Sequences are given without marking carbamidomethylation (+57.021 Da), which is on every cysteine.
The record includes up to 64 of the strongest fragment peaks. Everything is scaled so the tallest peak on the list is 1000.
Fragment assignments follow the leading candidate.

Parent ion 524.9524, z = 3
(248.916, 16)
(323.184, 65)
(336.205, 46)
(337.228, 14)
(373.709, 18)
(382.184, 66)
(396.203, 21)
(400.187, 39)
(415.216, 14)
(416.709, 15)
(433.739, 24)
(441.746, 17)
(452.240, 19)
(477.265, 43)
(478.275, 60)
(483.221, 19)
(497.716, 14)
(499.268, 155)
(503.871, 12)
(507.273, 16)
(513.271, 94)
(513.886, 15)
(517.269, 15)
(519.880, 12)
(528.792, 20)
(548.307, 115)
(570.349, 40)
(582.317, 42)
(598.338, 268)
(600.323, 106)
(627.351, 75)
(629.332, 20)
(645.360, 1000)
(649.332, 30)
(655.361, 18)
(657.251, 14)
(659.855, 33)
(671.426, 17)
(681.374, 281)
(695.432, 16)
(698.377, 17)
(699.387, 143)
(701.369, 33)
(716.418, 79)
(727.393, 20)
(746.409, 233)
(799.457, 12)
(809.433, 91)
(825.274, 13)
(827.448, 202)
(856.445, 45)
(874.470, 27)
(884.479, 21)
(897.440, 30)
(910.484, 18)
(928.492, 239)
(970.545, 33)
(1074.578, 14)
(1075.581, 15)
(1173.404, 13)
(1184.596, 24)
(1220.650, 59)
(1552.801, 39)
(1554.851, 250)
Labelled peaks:
y(5) 477.265
y(6) 548.307
y(7) 645.360
y(7)^2 323.184
y(8) 746.409
y(8)^2 373.709
y(9) 874.470
y(11) 1074.578
b(3) 336.205
b(4) 499.268
b(5) 598.338
b(6) 699.387
b(7) 827.448
b(8) 928.492
b(9)^2 513.271
y(7)-18 627.351
y(9)-18 856.445
y(11)-18^2 528.792
y(13)-18^2 659.855
b(6)-18 681.374
b(7)-18 809.433
b(8)-18 910.484
internal PAGSS 400.187
y(11) 13C 1075.581
Plausible peptides:
1. VHVYVTQTPAGSSVK (prob. 99%)
Modified residues: none | Chemical formula: C70H113N19O22 | Mass error: +2.9 ppm | Intensity explained: 71% | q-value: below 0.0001 | Measured neutral mass: 1571.835 Da | Residues whose order the peaks leave open: V1-V3, G11-K15

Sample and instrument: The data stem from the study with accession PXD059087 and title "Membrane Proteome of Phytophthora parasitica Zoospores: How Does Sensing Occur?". This sample is of Phytophthora nicotianae origin. Conditions of this sample: material: zoospore flagella membrane fraction; time: zoospore stage; medium: V8 liquid medium, then 2% water agar for 7 days, zoospores released in water; extract: membrane-enriched (Mem-PER), SDS-PAGE gel band in-gel tryptic digest. Proteins were proteolysed with trypsin. For these measurements the instrument was timsTOF Pro.